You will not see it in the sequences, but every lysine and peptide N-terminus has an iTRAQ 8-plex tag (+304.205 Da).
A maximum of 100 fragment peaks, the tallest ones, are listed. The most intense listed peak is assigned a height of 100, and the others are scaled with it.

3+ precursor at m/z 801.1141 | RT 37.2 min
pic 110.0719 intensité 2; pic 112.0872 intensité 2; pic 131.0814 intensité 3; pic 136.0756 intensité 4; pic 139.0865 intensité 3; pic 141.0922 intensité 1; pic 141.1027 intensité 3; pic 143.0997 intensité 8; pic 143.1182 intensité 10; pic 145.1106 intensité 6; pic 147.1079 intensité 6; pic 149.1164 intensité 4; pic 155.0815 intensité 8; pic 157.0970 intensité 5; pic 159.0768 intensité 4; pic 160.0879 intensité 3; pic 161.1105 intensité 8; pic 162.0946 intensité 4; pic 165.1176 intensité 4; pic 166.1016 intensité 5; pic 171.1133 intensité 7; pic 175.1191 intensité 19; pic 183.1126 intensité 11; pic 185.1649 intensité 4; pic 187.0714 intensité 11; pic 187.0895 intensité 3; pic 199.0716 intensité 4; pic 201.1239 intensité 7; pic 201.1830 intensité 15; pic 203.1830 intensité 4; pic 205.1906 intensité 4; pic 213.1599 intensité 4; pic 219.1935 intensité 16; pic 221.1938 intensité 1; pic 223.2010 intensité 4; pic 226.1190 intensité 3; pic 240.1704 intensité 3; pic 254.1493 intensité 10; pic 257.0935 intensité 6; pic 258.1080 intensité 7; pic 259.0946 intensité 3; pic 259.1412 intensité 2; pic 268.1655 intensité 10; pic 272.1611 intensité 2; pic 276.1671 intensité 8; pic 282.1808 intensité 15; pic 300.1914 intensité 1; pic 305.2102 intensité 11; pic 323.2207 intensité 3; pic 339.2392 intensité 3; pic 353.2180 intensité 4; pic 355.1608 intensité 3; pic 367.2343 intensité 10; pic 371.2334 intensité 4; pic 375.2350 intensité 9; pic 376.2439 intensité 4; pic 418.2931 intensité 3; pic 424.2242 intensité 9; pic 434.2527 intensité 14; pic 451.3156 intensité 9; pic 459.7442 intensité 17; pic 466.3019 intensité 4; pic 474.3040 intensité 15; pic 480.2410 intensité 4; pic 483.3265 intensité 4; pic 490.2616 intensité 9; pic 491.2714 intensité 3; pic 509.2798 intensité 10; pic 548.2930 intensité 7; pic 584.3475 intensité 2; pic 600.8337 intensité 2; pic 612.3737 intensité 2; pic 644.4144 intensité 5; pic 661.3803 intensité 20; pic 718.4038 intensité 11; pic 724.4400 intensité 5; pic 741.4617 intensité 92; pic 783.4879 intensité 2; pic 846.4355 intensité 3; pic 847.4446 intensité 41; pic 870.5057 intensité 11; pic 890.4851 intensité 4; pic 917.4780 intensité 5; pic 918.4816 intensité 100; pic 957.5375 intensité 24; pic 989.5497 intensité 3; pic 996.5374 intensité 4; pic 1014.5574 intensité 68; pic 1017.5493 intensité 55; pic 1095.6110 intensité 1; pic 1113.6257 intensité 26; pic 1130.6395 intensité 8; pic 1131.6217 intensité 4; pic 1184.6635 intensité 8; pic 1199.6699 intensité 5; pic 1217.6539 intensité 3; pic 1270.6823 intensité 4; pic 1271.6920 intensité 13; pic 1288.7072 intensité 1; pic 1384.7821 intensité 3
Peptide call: EGGLGEAVLSAVGSEPGIVVTR, probability 0.99
PTMs: only the fixed ones
Calculated monoisotopic mass: 2400.3167 Da
Precursor error: +1.6 ppm
Bonds covered: 20 of 21
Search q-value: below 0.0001
Protein match: Transketolase (A0A3Q1FBG6)
Location: 569-590
Organism: Acanthochromis polyacanthus
What each peak is: 918.48 b(7); 741.46 y(7); 1014.56 y(10); 1017.55 b(8); 847.44 b(6); 1113.63 y(11); 957.54 y(9); 661.38 b(4); 175.12 y(1); 282.18 VLS-H2O internal; 474.30 y(4); 434.25 b(1); 1271.69 y(13); 187.07 GE internal; 305.21 intact tag; 183.11 LS-H2O internal; 870.51 y(8); 718.40 b(5); 268.17 PGI internal; 143.12 GL-CO internal; 254.15 LSA-H2O internal; 367.23 PGIV internal; 375.24 y(3); 1184.66 y(12); 276.17 y(2); 155.08 PG internal; 1130.64 b(9); 548.29 b(3); 171.11 GL internal; 201.12 LS internal; 258.11 GEA internal; 724.44 y(7)-NH3; 1199.67 b(10)-H2O; 644.41 y(6); 157.10 VG internal; 371.23 y(7)²⁺; 466.30 PGIVV internal; 890.49 a(7); 996.54 y(10)-H2O; 1270.68 b(11)-H2O; 185.16 VL-CO internal; 159.08 SA internal; 213.16 VL internal; 491.27 b(2); 1384.78 y(14); 1217.65 b(10); 131.08 SA-CO internal; 272.16 LSA internal; 259.14 y(2)-NH3; 112.09 imm R-NH3; 1095.61 y(11)-H2O; 1288.71 b(11); 300.19 VLS internal

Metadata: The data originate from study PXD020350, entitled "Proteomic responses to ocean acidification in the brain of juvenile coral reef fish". Derived from Acanthochromis polyacanthus. Recorded for this sample: material: whole brain; time: juvenile, 5 weeks old; extract: protein, tryptic peptides, SCX fractionated; mixed channels: control and elevated CO2 (short-term, long-term, inter-generational) for sensitive and tolerant parental phenotypes. Digestion enzyme: trypsin. Acquisition was done on Q Exactive HF.